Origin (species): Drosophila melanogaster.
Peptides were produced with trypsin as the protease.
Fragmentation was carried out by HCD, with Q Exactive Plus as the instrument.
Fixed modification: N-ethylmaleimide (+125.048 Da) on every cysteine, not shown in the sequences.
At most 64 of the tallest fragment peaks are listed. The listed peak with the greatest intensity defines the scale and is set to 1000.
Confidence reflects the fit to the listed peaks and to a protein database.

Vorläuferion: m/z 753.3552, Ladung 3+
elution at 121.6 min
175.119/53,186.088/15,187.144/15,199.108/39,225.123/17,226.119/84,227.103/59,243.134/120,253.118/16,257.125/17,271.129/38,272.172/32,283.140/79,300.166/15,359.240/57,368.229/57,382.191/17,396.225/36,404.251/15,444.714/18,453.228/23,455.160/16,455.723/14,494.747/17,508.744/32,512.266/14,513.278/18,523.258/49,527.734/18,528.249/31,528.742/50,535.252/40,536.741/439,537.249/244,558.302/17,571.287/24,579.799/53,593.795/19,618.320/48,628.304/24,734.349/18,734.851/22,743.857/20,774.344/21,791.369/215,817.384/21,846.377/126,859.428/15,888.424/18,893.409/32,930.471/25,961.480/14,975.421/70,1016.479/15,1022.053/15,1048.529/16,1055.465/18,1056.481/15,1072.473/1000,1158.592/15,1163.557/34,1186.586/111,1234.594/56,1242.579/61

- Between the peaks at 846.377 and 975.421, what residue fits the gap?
  Gap of 129.044 observed, consistent with residue mass 129.043 for glutamate (E).

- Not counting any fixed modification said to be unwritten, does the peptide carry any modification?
  None.

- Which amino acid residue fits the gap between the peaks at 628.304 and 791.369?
  The gap comes to 163.065. The residue that fits is tyrosine (Y), residue mass 163.063.

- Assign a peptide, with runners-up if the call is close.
  AGQKQDYPQGIPECGSDALR (confident, 99%)

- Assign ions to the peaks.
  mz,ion
175.12,y1
359.24,y3
618.32,y6
846.38,y7
975.42,y8
1072.47,y9
536.74,y9++
1242.58,y11
734.35,y13++
257.13,b3
513.28,b5
628.30,b6
791.37,b7
888.42,b8
444.71,b8++
1016.48,b9
508.74,b9++
537.25,b10++
1186.59,b11
593.80,b11++
527.73,y9-H2O++
774.34,b7-NH3
1056.48,b10-NH3
528.25,b10-H2O++
528.74,b10-NH3++
1158.59,a11
186.09,int GQ
199.11,int PE-CO
226.12,int PQ
227.10,int PE
283.14,int PQG
396.23,int PQGI
455.16,int PEC
535.25,int KQDY
734.85,y13++ 13C

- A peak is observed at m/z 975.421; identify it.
  What appears at m/z 975.421 is y8, namely the last 8 residues (ECGSDALR), charge 1+.

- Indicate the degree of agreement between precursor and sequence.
  m/z (calc) = 753.3551; error = +0.2 ppm.

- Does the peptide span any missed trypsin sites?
  The missed-cleavage count is 1, with no cut after K4.